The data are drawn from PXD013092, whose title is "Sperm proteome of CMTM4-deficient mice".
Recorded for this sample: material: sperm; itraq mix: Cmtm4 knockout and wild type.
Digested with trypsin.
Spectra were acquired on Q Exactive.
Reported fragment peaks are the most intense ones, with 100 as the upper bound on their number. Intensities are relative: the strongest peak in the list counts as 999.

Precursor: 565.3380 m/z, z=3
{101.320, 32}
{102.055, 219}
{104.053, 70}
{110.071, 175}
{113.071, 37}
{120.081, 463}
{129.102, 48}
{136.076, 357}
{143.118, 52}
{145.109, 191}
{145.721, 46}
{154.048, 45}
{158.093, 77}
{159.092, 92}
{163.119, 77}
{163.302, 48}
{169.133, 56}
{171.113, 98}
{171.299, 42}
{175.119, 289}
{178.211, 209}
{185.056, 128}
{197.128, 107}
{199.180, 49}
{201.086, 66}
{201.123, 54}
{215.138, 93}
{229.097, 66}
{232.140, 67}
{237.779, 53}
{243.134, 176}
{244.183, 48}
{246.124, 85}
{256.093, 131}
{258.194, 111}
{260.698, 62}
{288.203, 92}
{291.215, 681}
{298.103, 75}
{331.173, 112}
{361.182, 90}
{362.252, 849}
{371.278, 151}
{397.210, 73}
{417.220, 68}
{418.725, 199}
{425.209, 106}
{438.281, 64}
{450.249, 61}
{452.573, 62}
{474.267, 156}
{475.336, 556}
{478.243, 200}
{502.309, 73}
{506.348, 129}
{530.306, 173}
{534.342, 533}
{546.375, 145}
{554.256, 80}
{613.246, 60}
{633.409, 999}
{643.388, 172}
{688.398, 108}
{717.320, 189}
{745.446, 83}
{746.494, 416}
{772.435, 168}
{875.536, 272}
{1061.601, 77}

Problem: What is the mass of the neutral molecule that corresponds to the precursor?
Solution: 1692.992 Da; that is (m/z − 1.00728) times 3.

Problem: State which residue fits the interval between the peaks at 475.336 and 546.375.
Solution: That is a gap of 71.039, so it matches alanine (A) (residue mass 71.037).

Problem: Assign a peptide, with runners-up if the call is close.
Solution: (+144.10)-LLYVLEADSAIAK(+144.10) - 99%

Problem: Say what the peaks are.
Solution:
291.22 → y1
362.25 → y2
475.34 → y3
546.38 → y4
258.19 → b1
371.28 → b2
534.34 → b3
633.41 → b4
746.49 → b5
875.54 → b6
1061.60 → b8
506.35 → a3
201.09 → int. EA
215.14 → int. LE-CO
243.13 → int. LE
102.06 → immonium E
136.08 → immonium Y
145.11 → whole tag

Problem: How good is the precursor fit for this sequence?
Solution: The error is +1.0 ppm, given a calculated m/z of 565.3375.

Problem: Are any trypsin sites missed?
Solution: No site was missed.